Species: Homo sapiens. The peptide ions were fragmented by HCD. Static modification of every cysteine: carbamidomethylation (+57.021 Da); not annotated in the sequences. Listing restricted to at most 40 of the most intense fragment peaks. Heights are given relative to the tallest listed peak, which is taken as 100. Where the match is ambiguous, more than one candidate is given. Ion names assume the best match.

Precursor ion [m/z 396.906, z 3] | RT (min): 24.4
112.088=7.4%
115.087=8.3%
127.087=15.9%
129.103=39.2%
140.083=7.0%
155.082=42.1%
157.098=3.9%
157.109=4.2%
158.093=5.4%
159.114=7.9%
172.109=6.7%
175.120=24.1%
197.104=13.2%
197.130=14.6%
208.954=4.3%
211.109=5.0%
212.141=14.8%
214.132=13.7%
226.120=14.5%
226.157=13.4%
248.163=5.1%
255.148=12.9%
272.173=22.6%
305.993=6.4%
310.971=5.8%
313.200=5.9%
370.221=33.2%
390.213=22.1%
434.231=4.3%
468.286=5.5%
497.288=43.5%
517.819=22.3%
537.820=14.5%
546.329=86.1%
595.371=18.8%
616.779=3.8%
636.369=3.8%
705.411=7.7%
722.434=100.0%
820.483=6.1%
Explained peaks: 112.088 = Imm-R-NH3, 127.087 = a2, 129.103 = internal GV-CO, 155.082 = b2, 157.098 = internal GV, 157.109 = y1-H2O, 158.093 = y1-NH3, 175.120 = y1, 214.132 = internal GR, 226.120 = internal PQ, 226.157 = a3, 255.148 = y2-NH3, 272.173 = y2, 313.200 = internal VGR, 370.221 = internal GVGR, 468.286 = y8++, 497.288 = y4, 517.819 = y9++, 537.820 = y10-NH3++, 546.329 = y10++, 705.411 = y6-NH3, 722.434 = y6
Proposed sequence: PGVGRPKPQPR (confidence 99%)
Explained intensity: 77%
From protein: Unconventional myosin-If (MYO1F, O00160)
Organism: Homo sapiens
Measured neutral mass: 1187.696 Da